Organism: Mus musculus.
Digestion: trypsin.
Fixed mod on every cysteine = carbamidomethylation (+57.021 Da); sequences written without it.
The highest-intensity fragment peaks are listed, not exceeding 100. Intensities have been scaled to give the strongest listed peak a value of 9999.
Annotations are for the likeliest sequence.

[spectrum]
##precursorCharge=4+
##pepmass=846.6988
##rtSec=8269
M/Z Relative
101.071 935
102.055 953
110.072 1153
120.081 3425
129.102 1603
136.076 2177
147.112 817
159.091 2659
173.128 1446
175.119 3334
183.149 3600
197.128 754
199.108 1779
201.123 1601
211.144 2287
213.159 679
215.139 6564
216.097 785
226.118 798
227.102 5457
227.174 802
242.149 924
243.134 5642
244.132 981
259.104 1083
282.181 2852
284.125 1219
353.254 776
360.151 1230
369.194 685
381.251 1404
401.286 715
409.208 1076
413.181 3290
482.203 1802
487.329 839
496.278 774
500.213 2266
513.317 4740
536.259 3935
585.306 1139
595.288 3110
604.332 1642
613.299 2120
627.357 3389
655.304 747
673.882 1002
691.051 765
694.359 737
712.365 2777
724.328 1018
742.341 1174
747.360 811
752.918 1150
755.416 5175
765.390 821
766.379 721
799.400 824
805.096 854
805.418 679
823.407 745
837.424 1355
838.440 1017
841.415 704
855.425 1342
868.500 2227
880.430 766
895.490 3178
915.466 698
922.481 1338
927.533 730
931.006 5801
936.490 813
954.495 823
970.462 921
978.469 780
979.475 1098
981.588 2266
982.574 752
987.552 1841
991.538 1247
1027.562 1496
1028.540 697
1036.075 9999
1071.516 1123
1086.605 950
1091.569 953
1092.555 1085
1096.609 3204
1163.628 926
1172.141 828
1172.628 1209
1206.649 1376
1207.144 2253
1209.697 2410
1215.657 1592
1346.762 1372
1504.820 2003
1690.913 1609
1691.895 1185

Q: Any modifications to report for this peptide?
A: No modifications to list.

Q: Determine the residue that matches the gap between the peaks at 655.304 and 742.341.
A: Observed difference: 87.037. Matching residue: serine (S). Residue mass: 87.032.

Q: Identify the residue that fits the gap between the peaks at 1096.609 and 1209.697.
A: They sit 113.088 apart, and that matches leucine or isoleucine (L/I) (residue mass 113.084).

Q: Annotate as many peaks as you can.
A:
175.12  y1
513.32  y4
627.36  y5
755.42  y6
868.50  y7
981.59  y8
1096.61  y9
1209.70  y10
1346.76  y11
673.88  y11++
1504.82  y13
752.92  y13++
1690.91  y14
895.49  y15++
931.01  y16++
987.55  y17++
1036.08  y18++
691.05  y18+++
1086.61  y19++
1172.14  y21++
1215.66  y22++
243.13  b2
655.30  b5
742.34  b6
855.43  b7
954.50  b8
1027.56  y18-NH3++
1163.63  y21-NH3++
1206.65  y22-H2O++
1207.14  y22-NH3++
724.33  b6-H2O
837.42  b7-H2O
936.49  b8-H2O
215.14  a2
173.13  SI-CO internal
183.15  PI-CO internal
199.11  TP internal
201.12  SI internal
211.14  PI internal
213.16  IV internal
216.10  NT internal
226.12  PQ internal
227.10  EP internal
227.17  LI internal
242.15  IQ internal
259.10  SGN internal
282.18  PIA internal
360.15  SGNT internal
381.25  PIAV internal
413.18  PEW internal
500.21  PEWS internal
613.30  PEWSI internal
712.37  PEWSIV internal
101.07  Imm-Q
102.06  Imm-E
110.07  Imm-H
159.09  Imm-W

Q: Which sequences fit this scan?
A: IEPEWSIVSGNTPIAVWGTHLDLIQNPQIR, high, 99%